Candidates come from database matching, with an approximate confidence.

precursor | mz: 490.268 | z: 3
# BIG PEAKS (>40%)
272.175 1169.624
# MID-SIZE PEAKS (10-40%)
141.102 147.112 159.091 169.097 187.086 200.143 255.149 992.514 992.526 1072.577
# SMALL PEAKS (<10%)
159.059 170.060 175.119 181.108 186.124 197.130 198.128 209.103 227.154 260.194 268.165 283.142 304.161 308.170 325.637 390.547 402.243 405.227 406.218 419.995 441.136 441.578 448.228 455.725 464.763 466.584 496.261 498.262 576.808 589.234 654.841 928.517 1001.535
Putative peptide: WLPANEDRLNLK
Reliability: probable
Close rivals: none
Mods: none | Theoretical neutral mass: 1467.7834 Da | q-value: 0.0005 | Protein match: VWFD domain-containing protein (CELE_F58D2.2, Q9XVM2) | Residues: 225-236 | Species: Caenorhabditis elegans | Measured neutral mass: 1467.782 Da | Residues whose order the peaks leave open: W1-L2, N5-N10
Explained peaks:
147.112  y1
260.194  y2
1001.535  y8
1072.577  y9
1169.624  y10
390.547  y10+++
576.808  y10-NH3++
272.175  a2
141.102  internal PA-CO
169.097  internal PA
159.091  Imm-W

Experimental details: Taxonomy: Caenorhabditis elegans. Recorded for this sample: material: whole worm lysate, RNA bait pulldown; time: gravid adult; medium: NGM plates with E. coli HB101. Proteolytic enzyme: trypsin. Run on Q Exactive. Where isotope peaks gave a fragment's charge, it was converted to its singly charged m/z.